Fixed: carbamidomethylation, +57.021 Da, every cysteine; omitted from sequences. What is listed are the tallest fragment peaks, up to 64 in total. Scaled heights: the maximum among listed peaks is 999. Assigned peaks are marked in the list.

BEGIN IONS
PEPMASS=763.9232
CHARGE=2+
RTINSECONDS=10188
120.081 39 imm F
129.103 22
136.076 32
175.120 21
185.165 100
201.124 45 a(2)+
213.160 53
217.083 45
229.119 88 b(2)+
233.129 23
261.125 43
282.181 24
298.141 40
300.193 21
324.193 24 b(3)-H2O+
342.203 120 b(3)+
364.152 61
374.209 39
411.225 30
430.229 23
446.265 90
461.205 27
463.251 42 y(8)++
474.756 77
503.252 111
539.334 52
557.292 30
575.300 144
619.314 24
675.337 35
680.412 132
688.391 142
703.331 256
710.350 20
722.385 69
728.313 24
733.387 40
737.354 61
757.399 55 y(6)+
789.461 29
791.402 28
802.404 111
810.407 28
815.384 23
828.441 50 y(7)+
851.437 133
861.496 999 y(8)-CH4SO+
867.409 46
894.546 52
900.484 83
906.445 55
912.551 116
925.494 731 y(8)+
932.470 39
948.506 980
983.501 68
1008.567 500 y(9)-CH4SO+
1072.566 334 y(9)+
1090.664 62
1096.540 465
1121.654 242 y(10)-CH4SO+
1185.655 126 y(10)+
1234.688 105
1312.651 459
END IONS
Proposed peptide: EVILFPAM[Oxidation]RPQPL
Est. probability: 95%
Runners-up: none
Modifications: oxidation on M8 | Calculated mass: 1525.8327 Da | Error: -0.5 ppm | Backbone bonds with an ion: 6 of 12 | Observed mass: 1525.832 Da

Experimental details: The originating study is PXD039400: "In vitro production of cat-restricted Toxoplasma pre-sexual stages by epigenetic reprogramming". Species in the dataset: Homo sapiens and Toxoplasma gondii RH. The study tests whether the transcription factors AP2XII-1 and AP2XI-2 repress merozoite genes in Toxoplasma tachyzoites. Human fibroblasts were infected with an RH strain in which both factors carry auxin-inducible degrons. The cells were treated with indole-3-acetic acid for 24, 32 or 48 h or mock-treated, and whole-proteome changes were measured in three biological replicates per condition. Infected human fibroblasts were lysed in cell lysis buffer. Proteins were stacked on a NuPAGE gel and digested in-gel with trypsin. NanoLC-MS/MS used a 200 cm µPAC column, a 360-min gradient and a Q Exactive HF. Recorded for this sample: strain: RH AP2XII-1 mAID / AP2XI-2 mAID; material: infected human foreskin fibroblast cells; genotype: AP2XII-1 and AP2XI-2 conditional double knockdown (auxin-inducible degron); treatment: indole-3-acetic acid (AP2 depletion); time: 48 h; medium: DMEM with 10% fetal bovine serum. Proteins were cut into peptides with trypsin. The mass spectrometer used for acquisition was Q Exactive HF.